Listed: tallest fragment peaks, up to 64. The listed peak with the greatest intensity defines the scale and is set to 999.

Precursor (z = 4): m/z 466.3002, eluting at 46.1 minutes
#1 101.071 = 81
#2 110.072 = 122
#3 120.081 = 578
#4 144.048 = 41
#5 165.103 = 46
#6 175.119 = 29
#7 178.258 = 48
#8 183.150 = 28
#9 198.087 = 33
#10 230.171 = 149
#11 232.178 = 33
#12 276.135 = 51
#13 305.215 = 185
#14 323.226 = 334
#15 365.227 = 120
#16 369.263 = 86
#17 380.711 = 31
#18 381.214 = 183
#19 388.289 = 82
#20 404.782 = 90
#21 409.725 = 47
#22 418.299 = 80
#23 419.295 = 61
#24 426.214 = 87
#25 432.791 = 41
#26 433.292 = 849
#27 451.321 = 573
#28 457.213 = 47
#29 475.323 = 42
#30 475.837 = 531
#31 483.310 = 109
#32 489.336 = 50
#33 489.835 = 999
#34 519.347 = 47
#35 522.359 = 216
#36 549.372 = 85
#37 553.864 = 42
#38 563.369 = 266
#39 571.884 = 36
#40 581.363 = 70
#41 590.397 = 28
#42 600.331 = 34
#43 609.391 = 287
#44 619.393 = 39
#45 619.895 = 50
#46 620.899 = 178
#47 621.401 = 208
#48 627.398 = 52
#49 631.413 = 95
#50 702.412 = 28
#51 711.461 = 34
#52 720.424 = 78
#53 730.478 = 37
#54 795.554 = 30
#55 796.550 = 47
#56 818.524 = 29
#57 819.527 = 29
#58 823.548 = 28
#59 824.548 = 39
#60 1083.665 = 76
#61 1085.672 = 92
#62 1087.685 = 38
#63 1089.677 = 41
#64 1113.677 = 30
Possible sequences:
1) [TMTpro]-K[TMTpro]AGIFQSAK[TMTpro] 0.99
Calculated monoisotopic mass: 1861.1607 Da
Mass error: +5.9 ppm
Bonds covered: 8 of 8
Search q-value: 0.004
Taxon: Mus musculus
Order not shown by the fragments: none
Peak assignments: 451.321: y1, 522.359: y2, 609.391: y3, 369.263: b1^2+, 404.782: b2^2+, 433.292: b3^2+, 489.835: b4^2+, 563.369: b5^2+, 627.398: b6^2+, 720.424: y4-NH3, 276.135: internal-FQ, 101.071: imm Q, 120.081: imm F, 305.215: cleaved tag

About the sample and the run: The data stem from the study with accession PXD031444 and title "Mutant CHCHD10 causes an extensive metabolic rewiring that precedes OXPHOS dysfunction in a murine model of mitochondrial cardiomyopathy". Taxon: Mus musculus. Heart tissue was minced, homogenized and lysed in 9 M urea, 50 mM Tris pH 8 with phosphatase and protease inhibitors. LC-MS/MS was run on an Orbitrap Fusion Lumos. Sample details: material: heart. Protein cleavage by trypsin. The spectra come from Orbitrap Fusion Lumos, and fragmentation was by HCD.